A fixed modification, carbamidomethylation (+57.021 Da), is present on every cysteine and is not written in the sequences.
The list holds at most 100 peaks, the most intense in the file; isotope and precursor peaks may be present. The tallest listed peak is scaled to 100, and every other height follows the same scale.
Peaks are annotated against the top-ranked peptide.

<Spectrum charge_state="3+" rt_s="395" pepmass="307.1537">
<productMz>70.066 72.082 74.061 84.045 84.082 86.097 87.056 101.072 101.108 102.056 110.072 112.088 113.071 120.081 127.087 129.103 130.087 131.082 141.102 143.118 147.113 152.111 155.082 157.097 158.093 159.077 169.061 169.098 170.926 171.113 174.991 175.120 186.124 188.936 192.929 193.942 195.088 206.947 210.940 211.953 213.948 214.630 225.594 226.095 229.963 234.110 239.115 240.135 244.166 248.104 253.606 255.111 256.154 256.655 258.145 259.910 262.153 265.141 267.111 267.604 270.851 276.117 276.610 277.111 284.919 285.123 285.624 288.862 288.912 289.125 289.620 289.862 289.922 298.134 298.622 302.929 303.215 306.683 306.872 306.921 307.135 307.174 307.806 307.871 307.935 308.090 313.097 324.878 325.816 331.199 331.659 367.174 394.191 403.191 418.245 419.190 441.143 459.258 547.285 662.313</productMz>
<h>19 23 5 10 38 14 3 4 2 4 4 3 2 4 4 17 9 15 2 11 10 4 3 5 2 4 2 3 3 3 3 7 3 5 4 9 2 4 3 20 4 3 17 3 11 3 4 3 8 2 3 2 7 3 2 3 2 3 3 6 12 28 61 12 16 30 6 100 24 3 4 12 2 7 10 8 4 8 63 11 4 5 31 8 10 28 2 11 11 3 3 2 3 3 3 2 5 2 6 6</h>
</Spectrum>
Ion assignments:
147.113	y1
74.061	y1++
303.215	y2
152.111	y2++
418.245	y3
547.285	y4
662.313	y5
331.659	y5++
159.077	b2
258.145	b3
129.103	y1-H2O
130.087	y1-NH3
265.141	y4-H2O++
240.135	b3-H2O
131.082	a2
72.082	Imm-V
84.045	Imm-E-H2O
84.082	Imm-K-NH3
101.108	Imm-K
102.056	Imm-E
112.088	Imm-R-NH3
Candidates, best first:
- SAVDEDRK (prob. 90%)
Modifications: none; Calculated mass: 918.4407 Da; Mass error: -1.5 ppm; Explained intensity: 18%; Backbone bonds with an ion: 6 of 7; Species: Homo sapiens; Order taken from the database: S1-A2

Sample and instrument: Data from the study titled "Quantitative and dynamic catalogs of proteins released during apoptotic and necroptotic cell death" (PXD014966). The sample is from Homo sapiens. Sample details: treatment: vehicle (DMSO); time: 7 h; method: label-free. Enzymatic digestion was performed using trypsin. Which fragmentation method? HCD.